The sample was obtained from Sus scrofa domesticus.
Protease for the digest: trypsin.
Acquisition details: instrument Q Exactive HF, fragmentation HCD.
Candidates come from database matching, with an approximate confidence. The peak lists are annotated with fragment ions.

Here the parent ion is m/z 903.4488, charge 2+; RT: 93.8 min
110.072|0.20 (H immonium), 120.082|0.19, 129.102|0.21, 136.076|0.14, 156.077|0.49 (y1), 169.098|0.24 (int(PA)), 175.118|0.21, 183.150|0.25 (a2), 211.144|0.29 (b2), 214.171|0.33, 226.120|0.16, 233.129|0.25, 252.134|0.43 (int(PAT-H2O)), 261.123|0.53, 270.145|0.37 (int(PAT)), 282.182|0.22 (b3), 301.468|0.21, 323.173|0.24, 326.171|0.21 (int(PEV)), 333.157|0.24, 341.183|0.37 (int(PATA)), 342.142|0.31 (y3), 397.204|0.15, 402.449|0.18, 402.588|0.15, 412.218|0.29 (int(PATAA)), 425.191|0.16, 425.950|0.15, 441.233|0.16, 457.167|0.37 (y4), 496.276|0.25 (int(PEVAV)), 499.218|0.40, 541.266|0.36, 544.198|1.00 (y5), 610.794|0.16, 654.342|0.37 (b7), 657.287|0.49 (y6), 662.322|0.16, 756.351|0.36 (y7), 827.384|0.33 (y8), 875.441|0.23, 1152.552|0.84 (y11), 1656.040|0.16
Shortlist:
1. LPATAAEPEVAVISN[+0.9840]GEH - 98%
Mods: deamidation on N15 | Explained intensity: 60% | Cleavages seen: 10 of 17 | Measured neutral mass: 1804.883 Da | Residues the ladder does not order: L1-P2, T4-E7, P8-V10, G16-E17